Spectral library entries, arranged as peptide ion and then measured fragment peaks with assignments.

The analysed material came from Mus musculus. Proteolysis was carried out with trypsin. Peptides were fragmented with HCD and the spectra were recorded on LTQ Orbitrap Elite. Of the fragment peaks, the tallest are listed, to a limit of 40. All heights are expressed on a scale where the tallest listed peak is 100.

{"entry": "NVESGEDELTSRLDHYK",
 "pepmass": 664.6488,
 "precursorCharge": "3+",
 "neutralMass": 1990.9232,
 "mass_to_charge": [122.0811, 127.0864, 129.1021, 131.0702, 134.9930, 136.0754, 141.1019, 147.1122, 149.0806, 153.0035, 160.0422, 169.0969, 176.0194, 178.0156, 178.0527, 184.1441, 186.1232, 198.1115, 210.0247, 212.0406, 214.1180, 301.1289, 310.1750, 343.1605, 345.1391, 447.2335, 631.3316, 646.3629, 735.3260, 756.4160, 781.8748, 782.3751, 816.8718, 825.3900, 871.8970, 880.9043, 889.9107, 1019.5217, 1203.5432, 1332.5857],
 "intensity": [7, 9, 18, 10, 13, 13, 13, 6, 5, 6, 9, 17, 28, 6, 36, 12, 100, 6, 27, 17, 31, 8, 16, 7, 6, 17, 7, 35, 6, 6, 8, 10, 7, 21, 6, 21, 30, 6, 5, 8],
 "ann": ["", "", "y1-H2O", "", "", "imm Y", "", "y1", "", "", "", "", "", "", "", "", "a2", "", "", "", "b2", "internal HY", "y2", "b3", "", "y3", "y10++", "", "", "", "y13++", "y13++ isotope", "y14-NH3++", "y14++", "", "y15-H2O++", "y15++", "y8", "", ""]}
Estimated confidence: 0.99

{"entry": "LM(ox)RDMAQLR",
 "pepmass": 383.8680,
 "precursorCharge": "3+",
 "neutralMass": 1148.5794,
 "mass_to_charge": [120.0809, 129.0541, 129.1022, 131.0702, 133.0859, 149.0810, 151.0966, 164.0917, 167.0812, 175.1189, 178.0531, 195.1229, 196.0636, 200.1030, 204.1344, 207.6267, 262.1519, 266.6306, 276.1557, 279.1439, 288.2026, 294.1521, 331.2000, 349.1850, 367.1957, 399.2358, 414.2453, 416.2614, 437.7485, 445.2376, 469.2215, 478.2420, 482.2939, 486.7545, 487.3063, 518.7537, 532.2525, 551.3025, 582.3084, 620.3040],
 "intensity": [64, 21, 25, 34, 25, 14, 18, 13, 36, 44, 27, 11, 14, 14, 19, 16, 15, 20, 17, 28, 19, 24, 15, 14, 64, 14, 100, 30, 11, 15, 18, 15, 26, 63, 17, 25, 18, 14, 11, 19],
 "ann": ["", "", "", "", "", "", "", "", "", "y1", "", "", "", "", "", "", "", "b4++", "", "", "y2", "", "", "", "", "y3-NH3", "", "y3", "", "y7++", "", "", "", "y8-CH4SO++", "", "y8++", "b4", "", "", ""]}
Estimated confidence: 0.98